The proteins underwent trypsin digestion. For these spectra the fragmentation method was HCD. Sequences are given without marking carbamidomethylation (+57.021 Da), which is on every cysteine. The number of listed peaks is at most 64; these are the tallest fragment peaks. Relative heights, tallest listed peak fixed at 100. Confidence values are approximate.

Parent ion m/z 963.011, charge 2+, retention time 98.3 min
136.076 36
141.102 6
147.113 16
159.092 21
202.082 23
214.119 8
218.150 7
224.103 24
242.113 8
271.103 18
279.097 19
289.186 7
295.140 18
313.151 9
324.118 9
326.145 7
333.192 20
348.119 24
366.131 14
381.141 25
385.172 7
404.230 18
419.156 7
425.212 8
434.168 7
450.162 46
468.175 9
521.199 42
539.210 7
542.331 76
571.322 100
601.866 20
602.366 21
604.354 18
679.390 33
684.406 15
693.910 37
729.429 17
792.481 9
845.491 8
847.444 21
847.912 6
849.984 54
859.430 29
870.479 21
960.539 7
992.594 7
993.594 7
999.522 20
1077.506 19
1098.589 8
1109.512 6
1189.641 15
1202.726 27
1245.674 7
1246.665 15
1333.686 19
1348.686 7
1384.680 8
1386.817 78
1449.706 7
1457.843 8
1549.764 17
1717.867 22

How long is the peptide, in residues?
A total of 20 residues.

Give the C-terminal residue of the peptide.
That is lysine (K).

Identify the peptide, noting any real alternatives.
[Gln->pyro-Glu]-QDPGSAPSPLSLLHPGVAAK
P(correct): 0.99

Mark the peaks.
y1	147.113
y2	218.150
y3	289.186
y6	542.331
y7	679.390
y8	792.481
y10	992.594
y12	1202.726
y12 2+	601.866
y14	1386.817
y14 2+	693.910
y15	1457.843
y15 2+	729.429
y18 2+	849.984
b3	324.118
b4	381.141
b5	468.175
b6	539.210
b5-H2O	450.162
b6-H2O	521.199
PGS-H2O internal	224.103
PGS internal	242.113
PGSA internal	313.151
y12 2+ iso1	602.366
y10 iso1	993.594